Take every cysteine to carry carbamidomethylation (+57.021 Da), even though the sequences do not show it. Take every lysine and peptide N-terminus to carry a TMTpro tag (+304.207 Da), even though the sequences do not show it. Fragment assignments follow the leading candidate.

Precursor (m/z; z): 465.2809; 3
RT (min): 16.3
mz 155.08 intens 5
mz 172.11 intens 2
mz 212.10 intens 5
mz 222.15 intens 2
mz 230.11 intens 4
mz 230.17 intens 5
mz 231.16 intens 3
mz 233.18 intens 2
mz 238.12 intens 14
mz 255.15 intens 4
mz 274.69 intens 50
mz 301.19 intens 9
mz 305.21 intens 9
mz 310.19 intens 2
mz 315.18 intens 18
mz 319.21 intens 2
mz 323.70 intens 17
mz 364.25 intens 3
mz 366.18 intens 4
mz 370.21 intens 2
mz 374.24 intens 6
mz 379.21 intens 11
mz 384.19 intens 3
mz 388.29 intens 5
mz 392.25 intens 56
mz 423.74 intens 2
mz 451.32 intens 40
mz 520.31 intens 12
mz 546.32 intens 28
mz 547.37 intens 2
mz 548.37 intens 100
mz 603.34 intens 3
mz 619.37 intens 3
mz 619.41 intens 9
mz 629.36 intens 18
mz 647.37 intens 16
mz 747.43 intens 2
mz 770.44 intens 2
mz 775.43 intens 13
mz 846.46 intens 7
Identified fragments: internal-PG at 155.08; internal-TQ-H2O at 212.10; internal-TQ at 230.11; y2++ at 274.69; whole tag at 305.21; a1 at 364.25; y4++ at 374.24; internal-PGTQ at 384.19; b1 at 392.25; y1 at 451.32; b3 at 546.32; y2 at 548.37; a4 at 619.37; y3 at 619.41; b4-H2O at 629.36; b4 at 647.37; a5 at 747.43; b5 at 775.43; b6 at 846.46
First choice: SPGTQAPK, 99%
Modifications: only the fixed ones | Formula: C49[13C]14H106N12[15N]4O18 | Precursor mass error: -1.0 ppm | Explained intensity: 75% | Bonds covered: 6 of 7 | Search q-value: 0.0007 | From protein: Nucleolar and coiled-body phosphoprotein 1 (Nolc1, E9Q5C9) | Position in protein: 312-319 | Order not fixed by the main ion series: P2-G3

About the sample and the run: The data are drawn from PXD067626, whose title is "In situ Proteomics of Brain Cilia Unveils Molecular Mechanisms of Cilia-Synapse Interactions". Origin (species): Mus musculus. The sample: extract: streptavidin-enriched biotinylated proteins; fraction: fraction 7. Peptides were produced with trypsin as the protease. The experiment used HCD for fragmentation.